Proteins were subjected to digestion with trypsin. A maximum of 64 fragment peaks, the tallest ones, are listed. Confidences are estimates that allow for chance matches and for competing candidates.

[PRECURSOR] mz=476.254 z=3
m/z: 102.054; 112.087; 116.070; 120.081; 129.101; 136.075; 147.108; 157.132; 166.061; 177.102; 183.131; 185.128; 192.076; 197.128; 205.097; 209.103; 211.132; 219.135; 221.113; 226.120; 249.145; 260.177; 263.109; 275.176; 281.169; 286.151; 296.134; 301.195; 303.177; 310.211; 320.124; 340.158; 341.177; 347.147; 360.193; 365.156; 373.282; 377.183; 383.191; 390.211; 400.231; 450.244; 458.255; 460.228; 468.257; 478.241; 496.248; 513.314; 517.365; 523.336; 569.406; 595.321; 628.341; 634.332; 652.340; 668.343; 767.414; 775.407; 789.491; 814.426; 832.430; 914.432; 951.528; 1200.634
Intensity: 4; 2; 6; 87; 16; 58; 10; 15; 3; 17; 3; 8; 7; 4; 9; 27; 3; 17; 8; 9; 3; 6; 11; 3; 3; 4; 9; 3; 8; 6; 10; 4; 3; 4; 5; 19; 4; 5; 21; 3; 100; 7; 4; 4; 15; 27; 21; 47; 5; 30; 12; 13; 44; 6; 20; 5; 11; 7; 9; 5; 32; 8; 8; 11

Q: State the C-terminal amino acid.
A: Arginine [R].

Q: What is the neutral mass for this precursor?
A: The expression (m/z − 1.00728) × 3 evaluates to 1425.740 Da.

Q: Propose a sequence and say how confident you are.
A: {"AHSSIVGFDLPQR": "firm"}

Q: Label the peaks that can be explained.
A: Imm-R-17 (112.087), Imm-F (120.081), GF-28 internal (177.102), GF internal (205.097), b2 (209.103), PQ internal (226.120), y2-17 (286.151), b3 (296.134), y2 (303.177), GFD internal (320.124), b4-18 (365.156), y3 (400.231), a5 (468.257), b5-18 (478.241), b5 (496.248), y4 (513.314), b6 (595.321), y5 (628.341), b7-18 (634.332), b7 (652.340), y6 (775.407), y7-18 (814.426), y7 (832.430), b9 (914.432), y11-18 (1200.634)

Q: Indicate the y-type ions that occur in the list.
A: y2, y3, y4, y5, y6 and y7.